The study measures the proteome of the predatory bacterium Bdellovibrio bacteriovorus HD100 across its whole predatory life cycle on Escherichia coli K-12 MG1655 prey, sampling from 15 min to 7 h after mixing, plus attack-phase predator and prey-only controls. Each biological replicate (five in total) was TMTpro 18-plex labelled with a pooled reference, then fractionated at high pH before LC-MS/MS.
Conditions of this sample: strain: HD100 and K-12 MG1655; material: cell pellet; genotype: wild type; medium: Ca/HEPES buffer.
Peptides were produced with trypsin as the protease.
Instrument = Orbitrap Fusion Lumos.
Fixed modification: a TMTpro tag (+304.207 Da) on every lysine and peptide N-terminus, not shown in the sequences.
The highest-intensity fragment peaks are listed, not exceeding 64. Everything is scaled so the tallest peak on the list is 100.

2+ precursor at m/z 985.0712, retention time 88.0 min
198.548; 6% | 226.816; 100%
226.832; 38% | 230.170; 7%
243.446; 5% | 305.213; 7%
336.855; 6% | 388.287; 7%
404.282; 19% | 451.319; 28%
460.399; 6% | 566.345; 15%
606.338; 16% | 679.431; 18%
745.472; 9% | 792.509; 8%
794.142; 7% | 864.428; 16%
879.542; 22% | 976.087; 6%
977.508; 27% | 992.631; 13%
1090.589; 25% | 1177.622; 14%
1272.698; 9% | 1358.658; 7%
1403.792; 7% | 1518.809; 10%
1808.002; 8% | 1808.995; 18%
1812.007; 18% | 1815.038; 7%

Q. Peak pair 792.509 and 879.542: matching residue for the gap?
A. The difference is 87.033, which corresponds to serine (S), residue mass 87.032.

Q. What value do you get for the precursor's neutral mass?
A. It is 1968.128 Da, since (m/z − 1.00728) × 2 gives that value.

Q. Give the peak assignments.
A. y1 at 451.319 | y2 at 566.345 | y3 at 679.431 | y4 at 792.509 | y5 at 879.542 | y6 at 992.631 | b1 at 404.282 | b3 at 606.338 | b5 at 864.428 | b6 at 977.508 | b7 at 1090.589 | b8 at 1177.622 | b10 at 1403.792 | b11 at 1518.809 | b9-H2O at 1272.698 | cleaved tag at 305.213

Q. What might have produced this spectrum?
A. VSDEELLSLIDK (0.99)

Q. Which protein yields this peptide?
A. NAD-dependent malic enzyme (maeA, Q6MJE4), residues 539 to 550.